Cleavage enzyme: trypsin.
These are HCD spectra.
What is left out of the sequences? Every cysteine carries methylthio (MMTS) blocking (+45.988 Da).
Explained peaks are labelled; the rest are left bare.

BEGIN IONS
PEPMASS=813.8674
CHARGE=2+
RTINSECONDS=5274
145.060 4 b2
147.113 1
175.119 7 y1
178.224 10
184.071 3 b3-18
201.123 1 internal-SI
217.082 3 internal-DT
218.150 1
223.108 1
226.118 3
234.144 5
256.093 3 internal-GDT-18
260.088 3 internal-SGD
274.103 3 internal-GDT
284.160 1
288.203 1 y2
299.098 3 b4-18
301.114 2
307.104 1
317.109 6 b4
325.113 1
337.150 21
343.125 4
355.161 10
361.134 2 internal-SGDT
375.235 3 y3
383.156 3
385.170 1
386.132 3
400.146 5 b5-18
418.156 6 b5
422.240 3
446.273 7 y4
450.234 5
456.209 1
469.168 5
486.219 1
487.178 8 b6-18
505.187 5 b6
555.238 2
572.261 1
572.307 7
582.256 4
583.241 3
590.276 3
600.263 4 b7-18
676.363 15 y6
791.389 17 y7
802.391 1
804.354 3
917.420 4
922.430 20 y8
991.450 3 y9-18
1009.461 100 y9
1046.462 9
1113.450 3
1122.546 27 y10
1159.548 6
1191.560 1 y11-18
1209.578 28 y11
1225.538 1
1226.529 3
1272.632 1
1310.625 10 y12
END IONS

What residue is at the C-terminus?
Residue: arginine (R).

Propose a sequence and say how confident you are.
GSGDTSISMDTEASIR
Conf.: 99%
Further peaks fit a co-eluting peptide: EPQLIEDTEPAADAK [z=2] - y1 at 147.113, y2 at 218.150, b3 at 355.161, y6 at 572.307, y8 at 802.391, y9 at 917.420, y10 at 1046.462, y11 at 1159.548, y12 at 1272.632